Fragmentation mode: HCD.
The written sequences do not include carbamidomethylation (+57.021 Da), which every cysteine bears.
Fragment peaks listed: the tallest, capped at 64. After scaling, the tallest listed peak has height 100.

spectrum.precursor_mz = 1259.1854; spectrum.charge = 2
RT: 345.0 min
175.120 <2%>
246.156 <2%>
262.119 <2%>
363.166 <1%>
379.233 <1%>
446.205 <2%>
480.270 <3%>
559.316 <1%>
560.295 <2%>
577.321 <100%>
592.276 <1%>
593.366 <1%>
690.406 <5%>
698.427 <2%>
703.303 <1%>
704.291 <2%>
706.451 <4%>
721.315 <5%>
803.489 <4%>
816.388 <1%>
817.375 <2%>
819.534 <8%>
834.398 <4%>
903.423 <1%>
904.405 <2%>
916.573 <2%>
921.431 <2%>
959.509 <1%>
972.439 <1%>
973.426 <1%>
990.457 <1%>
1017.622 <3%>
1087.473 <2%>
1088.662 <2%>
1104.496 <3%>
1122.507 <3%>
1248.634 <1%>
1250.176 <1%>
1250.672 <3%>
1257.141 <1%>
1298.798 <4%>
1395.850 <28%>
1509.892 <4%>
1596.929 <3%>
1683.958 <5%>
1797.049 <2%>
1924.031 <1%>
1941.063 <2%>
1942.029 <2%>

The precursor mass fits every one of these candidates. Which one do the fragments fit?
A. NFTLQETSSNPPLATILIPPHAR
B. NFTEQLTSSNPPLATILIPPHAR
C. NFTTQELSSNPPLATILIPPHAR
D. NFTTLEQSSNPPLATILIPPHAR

Candidate C: NFTTQELSSNPPLATILIPPHAR. Counting the matched b and y ions gives 21 for A, 21 for B, 23 for C and 21 for D.

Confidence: confident
Interpreted peaks: 577.32 y5; 1395.85 y13; 721.32 b6; 1683.96 y16; 690.41 y6; 1509.89 y14; 834.40 b7; 803.49 y7; 1298.80 y12; 480.27 y4; 1104.50 b10-H2O; 1596.93 y15; 1017.62 y9; 1122.51 b10; 1250.67 p-NH3 2+; 698.43 y13 2+; 817.38 b7-NH3; 921.43 b8; 262.12 b2; 1088.66 y10; 560.30 y5-NH3; 1797.05 y17; 246.16 y2; 916.57 y8; 446.21 b4-H2O; 904.41 b8-NH3; 175.12 y1; 704.29 b6-NH3; 592.28 b5; 816.39 b7-H2O; 903.42 b8-H2O; 379.23 internal-PPLA; 593.37 internal-PPLATI; 1250.18 p-H2O 2+; 990.46 b9-H2O; 703.30 b6-H2O; 363.17 b3